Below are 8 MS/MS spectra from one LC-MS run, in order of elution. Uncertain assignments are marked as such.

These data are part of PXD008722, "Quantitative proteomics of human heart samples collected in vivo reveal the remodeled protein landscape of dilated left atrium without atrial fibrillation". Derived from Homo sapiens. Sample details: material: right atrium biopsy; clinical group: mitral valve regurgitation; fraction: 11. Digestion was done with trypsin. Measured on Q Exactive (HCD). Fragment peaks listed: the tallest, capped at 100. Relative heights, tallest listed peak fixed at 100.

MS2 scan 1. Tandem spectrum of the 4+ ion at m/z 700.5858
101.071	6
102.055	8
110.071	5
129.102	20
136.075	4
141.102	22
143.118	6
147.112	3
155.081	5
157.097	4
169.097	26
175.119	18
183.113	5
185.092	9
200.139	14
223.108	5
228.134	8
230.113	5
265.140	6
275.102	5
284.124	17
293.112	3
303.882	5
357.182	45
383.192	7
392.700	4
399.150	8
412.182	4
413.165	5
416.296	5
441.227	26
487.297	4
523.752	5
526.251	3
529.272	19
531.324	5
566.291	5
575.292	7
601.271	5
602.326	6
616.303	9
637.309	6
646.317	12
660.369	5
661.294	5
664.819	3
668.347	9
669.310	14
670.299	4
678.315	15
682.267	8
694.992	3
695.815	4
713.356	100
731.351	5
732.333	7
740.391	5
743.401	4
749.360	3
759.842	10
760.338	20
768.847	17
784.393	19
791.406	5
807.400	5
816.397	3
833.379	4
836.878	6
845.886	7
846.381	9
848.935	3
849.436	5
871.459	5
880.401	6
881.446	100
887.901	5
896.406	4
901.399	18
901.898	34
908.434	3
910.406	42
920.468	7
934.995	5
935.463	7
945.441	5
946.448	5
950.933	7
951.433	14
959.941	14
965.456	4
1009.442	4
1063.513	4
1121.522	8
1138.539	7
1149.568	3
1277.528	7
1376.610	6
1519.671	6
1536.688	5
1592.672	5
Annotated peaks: 175.119 [y1], 529.272 [y4], 265.140 [y4++], 616.303 [y5], 713.356 [y6], 357.182 [y6++], 784.393 [y7], 392.700 [y7++], 881.446 [y8], 441.227 [y8++], 228.134 [b2], 1138.539 [b11], 1536.688 [b15], 768.847 [b15++], 845.886 [b17++], 910.406 [b18++], 959.941 [b19++], 412.182 [b4-H2O], 413.165 [b4-NH3], 526.251 [b5-NH3], 670.299 [b7-NH3], 1121.522 [b11-NH3], 1519.671 [b15-NH3], 759.842 [b15-H2O++], 760.338 [b15-NH3++], 836.878 [b17-H2O++], 901.399 [b18-H2O++], 901.898 [b18-NH3++], 950.933 [b19-H2O++], 951.433 [b19-NH3++], 101.071 [a1], 200.139 [a2], 141.102 [int. PA-CO], 155.081 [int. PG], 157.097 [int. PS-CO], 169.097 [int. PA], 185.092 [int. PS], 284.124 [int. PEG], 383.192 [int. PGEV], 399.150 [int. PEGD], 102.055 [immonium E], 110.071 [immonium H], 846.381 [b17++ isotope]
Best hit: QVSDLGSKGEHPEGDPGEVPAPSPQER - 0.90
PTMs: none | Chemical formula: C117H183N35O45 | Monoisotopic mass: 2798.3107 Da | Mass error: +1.2 ppm
Likely interfering peptide: EREM[+15.9949]VATQQEMM[+15.9949]DAQLR [z=3] - 487.297 [y4], 602.326 [y5], 661.294 [b5], 732.333 [b6], 749.360 [y6], 833.379 [b7], 880.401 [y7], 1009.442 [y8]

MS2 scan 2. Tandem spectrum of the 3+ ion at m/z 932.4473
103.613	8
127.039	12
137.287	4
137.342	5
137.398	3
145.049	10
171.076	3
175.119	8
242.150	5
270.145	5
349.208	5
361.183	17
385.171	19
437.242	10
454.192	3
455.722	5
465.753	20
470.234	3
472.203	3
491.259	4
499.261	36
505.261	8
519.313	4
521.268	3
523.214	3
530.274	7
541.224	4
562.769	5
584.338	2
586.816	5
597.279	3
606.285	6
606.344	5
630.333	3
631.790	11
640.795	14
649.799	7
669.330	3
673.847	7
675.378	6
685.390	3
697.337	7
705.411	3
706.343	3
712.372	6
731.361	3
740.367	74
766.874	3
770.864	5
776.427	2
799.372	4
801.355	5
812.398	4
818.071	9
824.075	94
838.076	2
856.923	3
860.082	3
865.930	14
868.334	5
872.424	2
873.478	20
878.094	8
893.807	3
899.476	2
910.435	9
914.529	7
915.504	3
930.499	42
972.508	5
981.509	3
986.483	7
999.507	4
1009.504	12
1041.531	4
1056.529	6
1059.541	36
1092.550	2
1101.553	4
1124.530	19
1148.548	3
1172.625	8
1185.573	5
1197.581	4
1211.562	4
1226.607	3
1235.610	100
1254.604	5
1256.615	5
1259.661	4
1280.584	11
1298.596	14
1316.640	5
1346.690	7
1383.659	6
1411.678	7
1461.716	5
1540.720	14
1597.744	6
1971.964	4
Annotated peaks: -
Best hit: unassigned

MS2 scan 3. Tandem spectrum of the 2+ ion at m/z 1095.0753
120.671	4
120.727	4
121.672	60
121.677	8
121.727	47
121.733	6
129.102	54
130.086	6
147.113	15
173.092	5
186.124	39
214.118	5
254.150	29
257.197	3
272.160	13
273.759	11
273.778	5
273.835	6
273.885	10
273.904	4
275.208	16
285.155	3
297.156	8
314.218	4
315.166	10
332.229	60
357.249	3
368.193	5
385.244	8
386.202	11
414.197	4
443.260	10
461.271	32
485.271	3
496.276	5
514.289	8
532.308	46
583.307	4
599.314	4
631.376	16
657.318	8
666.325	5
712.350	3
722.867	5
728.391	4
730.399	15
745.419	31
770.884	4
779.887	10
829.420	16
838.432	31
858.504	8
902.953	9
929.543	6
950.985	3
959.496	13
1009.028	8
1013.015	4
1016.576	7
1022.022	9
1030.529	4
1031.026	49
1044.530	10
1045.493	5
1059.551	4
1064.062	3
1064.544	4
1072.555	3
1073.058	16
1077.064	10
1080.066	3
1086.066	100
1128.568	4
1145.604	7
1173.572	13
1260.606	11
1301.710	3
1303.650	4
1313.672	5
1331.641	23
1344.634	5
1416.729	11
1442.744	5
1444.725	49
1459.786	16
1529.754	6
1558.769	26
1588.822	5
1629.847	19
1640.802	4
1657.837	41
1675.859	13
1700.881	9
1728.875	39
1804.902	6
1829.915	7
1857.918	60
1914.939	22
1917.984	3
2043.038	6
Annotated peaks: 147.113 [y1], 275.208 [y2], 332.229 [y3], 461.271 [y4], 532.308 [y5], 631.376 [y6], 745.419 [y7], 858.504 [y8], 929.543 [y9], 1016.576 [y10], 1301.710 [y12], 1459.786 [y14], 730.399 [y14++], 1588.822 [y15], 1675.859 [y16], 838.432 [y16++], 1804.902 [y17], 902.953 [y17++], 1917.984 [y18], 959.496 [y18++], 1009.028 [y19++], 1059.551 [y20++], 173.092 [b2], 272.160 [b3], 385.244 [b4], 514.289 [b5], 1044.530 [b10], 1173.572 [b11], 1260.606 [b12], 1331.641 [b13], 666.325 [b13++], 1444.725 [b14], 722.867 [b14++], 1558.769 [b15], 779.887 [b15++], 1657.837 [b16], 829.420 [b16++], 1728.875 [b17], 1857.918 [b18], 1914.939 [b19], 2043.038 [b20], 1022.022 [b20++], 129.102 [y1-H2O], 130.086 [y1-NH3], 257.197 [y2-H2O], 314.218 [y3-H2O], 443.260 [y4-H2O], 728.391 [y7-NH3], 950.985 [y18-NH3++], 254.150 [b3-H2O], 496.276 [b5-H2O], 583.307 [b6-H2O], 712.350 [b7-H2O], 657.318 [b13-H2O++], 770.884 [b15-H2O++], 1640.802 [b16-NH3], 1013.015 [b20-H2O++], 357.249 [a4], 1303.650 [a13], 1416.729 [a14], 1629.847 [a16], 1700.881 [a17], 1829.915 [a18], 1086.066 [precursor-H2O++], 186.124 [int. GK], 214.118 [int. NV], 285.155 [int. NVA], 297.156 [int. EGK-H2O], 315.166 [int. EGK], 386.202 [int. SAIN], 414.197 [int. NVAE]
Best hit: ATVLESEGTRESAINVAEGKK - 0.99
PTMs: none | Chemical formula: C91H157N27O35 | Monoisotopic mass: 2188.1335 Da | Mass error: +1.1 ppm

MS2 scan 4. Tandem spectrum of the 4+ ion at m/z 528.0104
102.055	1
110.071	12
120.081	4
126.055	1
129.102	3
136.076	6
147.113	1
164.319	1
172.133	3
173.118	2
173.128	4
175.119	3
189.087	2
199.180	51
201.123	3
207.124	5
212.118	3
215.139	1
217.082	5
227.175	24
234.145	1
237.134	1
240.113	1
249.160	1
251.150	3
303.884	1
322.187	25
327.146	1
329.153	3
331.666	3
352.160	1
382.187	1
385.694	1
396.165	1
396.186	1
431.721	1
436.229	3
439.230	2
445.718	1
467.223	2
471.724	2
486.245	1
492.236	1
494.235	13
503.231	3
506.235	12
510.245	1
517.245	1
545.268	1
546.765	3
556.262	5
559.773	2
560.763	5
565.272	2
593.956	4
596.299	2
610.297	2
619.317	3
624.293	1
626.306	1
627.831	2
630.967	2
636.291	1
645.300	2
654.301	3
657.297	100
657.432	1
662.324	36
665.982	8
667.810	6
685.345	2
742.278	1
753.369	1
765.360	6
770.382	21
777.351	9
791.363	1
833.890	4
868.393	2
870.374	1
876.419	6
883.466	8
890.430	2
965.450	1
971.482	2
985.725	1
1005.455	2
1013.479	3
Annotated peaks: -
Best hit: no confident match

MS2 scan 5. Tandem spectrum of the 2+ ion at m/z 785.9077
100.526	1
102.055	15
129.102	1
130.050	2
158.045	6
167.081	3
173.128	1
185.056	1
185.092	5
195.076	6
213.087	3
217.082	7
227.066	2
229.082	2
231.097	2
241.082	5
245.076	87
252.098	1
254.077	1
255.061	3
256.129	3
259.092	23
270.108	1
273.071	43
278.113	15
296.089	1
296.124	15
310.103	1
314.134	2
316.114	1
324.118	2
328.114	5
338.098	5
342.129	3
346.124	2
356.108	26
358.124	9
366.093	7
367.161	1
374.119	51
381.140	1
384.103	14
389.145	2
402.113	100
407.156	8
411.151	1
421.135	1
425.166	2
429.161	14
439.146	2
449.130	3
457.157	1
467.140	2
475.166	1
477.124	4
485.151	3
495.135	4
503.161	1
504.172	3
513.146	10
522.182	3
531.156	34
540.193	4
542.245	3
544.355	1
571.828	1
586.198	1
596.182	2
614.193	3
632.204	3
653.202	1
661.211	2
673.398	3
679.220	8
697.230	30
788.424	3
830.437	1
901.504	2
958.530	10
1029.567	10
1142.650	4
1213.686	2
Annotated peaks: 544.355 [y5], 673.398 [y6], 788.424 [y7], 901.504 [y8], 958.530 [y9], 1029.567 [y10], 1142.650 [y11], 571.828 [y11++], 1213.686 [y12], 229.082 [b2], 358.124 [b3], 429.161 [b4], 542.245 [b5], 129.102 [y1-H2O], 411.151 [b4-H2O], 102.055 [immonium E]
Best hit: [+42.0106]-ADEALAGLDEGALRK - 0.90
PTMs: acetylation on the N-terminus | Chemical formula: C66H111N19O25 | Monoisotopic mass: 1569.7999 Da | Mass error: +0.6 ppm

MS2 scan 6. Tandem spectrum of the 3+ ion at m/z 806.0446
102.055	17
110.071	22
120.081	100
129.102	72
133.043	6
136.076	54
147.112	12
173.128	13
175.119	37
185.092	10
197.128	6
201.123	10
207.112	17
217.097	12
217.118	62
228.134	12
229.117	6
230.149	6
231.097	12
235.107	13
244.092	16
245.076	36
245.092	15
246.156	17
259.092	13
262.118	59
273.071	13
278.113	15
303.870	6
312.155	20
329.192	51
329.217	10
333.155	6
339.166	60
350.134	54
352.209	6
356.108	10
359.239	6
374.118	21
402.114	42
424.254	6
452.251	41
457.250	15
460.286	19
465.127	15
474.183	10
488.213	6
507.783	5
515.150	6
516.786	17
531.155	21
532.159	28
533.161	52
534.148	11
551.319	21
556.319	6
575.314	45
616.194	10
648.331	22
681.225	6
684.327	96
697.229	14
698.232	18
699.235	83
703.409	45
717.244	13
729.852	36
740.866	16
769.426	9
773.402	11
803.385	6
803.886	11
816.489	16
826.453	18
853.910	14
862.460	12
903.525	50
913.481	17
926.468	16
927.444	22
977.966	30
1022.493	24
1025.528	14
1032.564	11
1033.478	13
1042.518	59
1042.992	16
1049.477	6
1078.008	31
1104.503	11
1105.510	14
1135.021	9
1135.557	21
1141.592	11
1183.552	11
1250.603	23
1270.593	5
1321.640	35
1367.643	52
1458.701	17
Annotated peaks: -
Best hit: unidentified

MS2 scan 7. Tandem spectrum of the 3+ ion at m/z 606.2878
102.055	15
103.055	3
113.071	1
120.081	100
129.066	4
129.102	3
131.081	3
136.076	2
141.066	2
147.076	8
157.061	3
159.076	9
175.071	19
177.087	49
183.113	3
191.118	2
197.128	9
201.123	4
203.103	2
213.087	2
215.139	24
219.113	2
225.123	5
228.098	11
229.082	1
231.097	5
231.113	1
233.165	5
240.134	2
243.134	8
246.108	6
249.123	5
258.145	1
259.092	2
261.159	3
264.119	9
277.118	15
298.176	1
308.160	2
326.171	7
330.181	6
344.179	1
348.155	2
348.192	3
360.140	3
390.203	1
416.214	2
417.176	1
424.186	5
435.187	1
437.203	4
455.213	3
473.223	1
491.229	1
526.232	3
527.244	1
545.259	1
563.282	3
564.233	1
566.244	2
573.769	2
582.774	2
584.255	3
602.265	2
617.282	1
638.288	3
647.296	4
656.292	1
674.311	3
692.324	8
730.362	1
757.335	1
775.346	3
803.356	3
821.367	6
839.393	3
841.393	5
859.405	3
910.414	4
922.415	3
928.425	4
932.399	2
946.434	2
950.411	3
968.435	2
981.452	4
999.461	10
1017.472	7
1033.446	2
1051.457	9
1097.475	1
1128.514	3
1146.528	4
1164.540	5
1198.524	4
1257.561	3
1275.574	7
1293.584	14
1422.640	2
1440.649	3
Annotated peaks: 177.087 [y2], 264.119 [y3], 243.134 [b2], 344.179 [b3], 473.223 [b4], 602.265 [b5], 730.362 [b6], 859.405 [b7], 946.434 [b8], 1017.472 [b9], 1164.540 [b10], 582.774 [b10++], 1293.584 [b11], 647.296 [b11++], 1440.649 [b12], 159.076 [y2-H2O], 246.108 [y3-H2O], 225.123 [b2-H2O], 326.171 [b3-H2O], 455.213 [b4-H2O], 584.255 [b5-H2O], 841.393 [b7-H2O], 928.425 [b8-H2O], 999.461 [b9-H2O], 1146.528 [b10-H2O], 573.769 [b10-H2O++], 1275.574 [b11-H2O], 638.288 [b11-H2O++], 1422.640 [b12-H2O], 102.055 [a1], 215.139 [a2], 147.076 [int. SS-CO], 157.061 [int. SS-H2O], 175.071 [int. SS], 183.113 [int. LS-H2O], 191.118 [int. AF-CO], 201.123 [int. LS], 203.103 [int. TE-CO], 213.087 [int. TE-H2O], 219.113 [int. AF], 231.097 [int. TE], 233.165 [int. FL-CO], 240.134 [int. EK-H2O], 249.123 [int. FE-CO], 258.145 [int. EK], 259.092 [int. EE], 261.159 [int. FL], 277.118 [int. FE], 330.181 [int. FLS-H2O], 348.155 [int. AFE], 348.192 [int. FLS], 360.140 [int. TEE], 390.203 [int. EFL], 416.214 [int. KESA], 424.186 [int. FEF], 435.187 [int. ESAF], 120.081 [immonium F]
Best hit: ELTEEKESAFEFLSSA - 0.99
PTMs: none | Chemical formula: C80H121N17O31 | Monoisotopic mass: 1815.8414 Da | Mass error: +0.1 ppm

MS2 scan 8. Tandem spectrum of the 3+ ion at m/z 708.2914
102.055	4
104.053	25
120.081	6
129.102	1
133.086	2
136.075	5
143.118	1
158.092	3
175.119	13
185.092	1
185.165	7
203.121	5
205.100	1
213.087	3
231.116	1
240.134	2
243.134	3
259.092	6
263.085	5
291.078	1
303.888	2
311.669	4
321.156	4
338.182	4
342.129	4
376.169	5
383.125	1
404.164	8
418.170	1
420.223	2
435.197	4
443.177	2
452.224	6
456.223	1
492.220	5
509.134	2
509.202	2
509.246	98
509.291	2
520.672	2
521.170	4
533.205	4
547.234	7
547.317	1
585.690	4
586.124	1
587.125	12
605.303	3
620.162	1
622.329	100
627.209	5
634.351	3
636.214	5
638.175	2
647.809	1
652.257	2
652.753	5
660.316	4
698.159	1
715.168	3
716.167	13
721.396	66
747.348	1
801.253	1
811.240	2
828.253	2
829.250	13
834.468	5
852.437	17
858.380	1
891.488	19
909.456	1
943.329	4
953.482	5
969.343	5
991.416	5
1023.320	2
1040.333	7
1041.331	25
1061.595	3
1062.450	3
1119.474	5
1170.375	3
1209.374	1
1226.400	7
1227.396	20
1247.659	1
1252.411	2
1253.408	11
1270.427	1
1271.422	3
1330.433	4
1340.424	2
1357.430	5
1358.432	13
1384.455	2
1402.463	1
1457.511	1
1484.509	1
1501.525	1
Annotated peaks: -
Best hit: unassigned